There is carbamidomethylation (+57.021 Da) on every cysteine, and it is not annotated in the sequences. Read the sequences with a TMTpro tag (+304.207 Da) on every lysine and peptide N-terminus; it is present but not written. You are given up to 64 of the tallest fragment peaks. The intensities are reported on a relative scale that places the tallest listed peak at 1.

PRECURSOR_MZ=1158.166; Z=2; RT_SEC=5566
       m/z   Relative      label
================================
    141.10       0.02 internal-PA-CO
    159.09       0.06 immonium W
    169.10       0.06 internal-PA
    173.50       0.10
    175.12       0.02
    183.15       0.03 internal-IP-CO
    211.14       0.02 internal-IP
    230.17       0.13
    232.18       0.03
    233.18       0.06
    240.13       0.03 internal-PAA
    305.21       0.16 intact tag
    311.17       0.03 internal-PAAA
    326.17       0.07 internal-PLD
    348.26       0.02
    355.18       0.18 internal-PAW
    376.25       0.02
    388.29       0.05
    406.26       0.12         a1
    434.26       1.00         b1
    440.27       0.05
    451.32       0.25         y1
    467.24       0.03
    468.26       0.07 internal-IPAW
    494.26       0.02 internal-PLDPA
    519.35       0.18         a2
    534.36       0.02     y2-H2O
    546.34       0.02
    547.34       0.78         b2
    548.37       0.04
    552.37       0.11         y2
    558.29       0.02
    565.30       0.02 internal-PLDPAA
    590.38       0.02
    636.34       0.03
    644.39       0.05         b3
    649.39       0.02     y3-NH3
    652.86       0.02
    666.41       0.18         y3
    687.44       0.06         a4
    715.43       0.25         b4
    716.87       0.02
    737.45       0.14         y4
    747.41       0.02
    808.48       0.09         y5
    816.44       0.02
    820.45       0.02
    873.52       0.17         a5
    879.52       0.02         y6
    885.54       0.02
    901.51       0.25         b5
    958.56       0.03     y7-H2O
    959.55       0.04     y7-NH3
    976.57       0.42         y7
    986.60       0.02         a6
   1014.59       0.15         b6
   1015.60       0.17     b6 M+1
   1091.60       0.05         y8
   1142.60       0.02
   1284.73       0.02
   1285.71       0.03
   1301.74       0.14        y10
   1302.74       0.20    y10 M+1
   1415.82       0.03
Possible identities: {"EIPAWIPLDPAAANTK": 0.99}
Modified residues: only the fixed ones
Calculated monoisotopic mass: 2314.3182 Da
Backbone bonds with an ion: 14 of 15
Protein: Zinc-alpha-2-glycoprotein (Azgp1, Q63678)
Protein positions: 145-160
Stretches of unproven order: P7-L8

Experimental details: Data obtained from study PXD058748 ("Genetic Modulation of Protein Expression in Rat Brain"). The sample material stems from Rattus norvegicus. The protein sample was treated with trypsin for digestion. The measurements used Orbitrap Fusion as the mass spectrometer and HCD for fragmentation.